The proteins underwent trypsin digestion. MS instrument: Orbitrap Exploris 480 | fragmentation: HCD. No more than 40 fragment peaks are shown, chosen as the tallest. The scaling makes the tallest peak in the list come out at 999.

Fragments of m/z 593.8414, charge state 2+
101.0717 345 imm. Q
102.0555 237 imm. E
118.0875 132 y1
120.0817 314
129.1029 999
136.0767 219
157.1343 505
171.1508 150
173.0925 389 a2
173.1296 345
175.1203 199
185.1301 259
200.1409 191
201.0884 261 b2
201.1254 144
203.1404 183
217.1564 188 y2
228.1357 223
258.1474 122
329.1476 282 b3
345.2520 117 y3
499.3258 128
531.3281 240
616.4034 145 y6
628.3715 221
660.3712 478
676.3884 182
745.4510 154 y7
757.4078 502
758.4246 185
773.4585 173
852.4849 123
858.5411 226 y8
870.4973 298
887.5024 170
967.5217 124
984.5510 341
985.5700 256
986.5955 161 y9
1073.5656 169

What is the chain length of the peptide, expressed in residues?
Peptide length = 11 residues.

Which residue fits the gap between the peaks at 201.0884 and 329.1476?
Gap: 128.0592 | Match: glutamine (Q) | Residue mass: 128.0586

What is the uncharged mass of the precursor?
Evaluating 2 × (m/z − 1.00728) gives 1185.668 Da.

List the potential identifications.
1. AEQLETGLKVV	99%

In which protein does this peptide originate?
ATP synthase subunit beta (atpD, A0A6N7IV67, Desulfofundulus thermobenzoicus), residues 125 to 135; number of other genes with the same peptide: 1.

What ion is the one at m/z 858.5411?
The identity of the m/z 858.5411 peak is y8: the last 8 residues (LETGLKVV), charge 1+.

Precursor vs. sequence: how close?
The error is +6.5 ppm, given a calculated m/z of 593.8375.

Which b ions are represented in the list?
b2 and b3.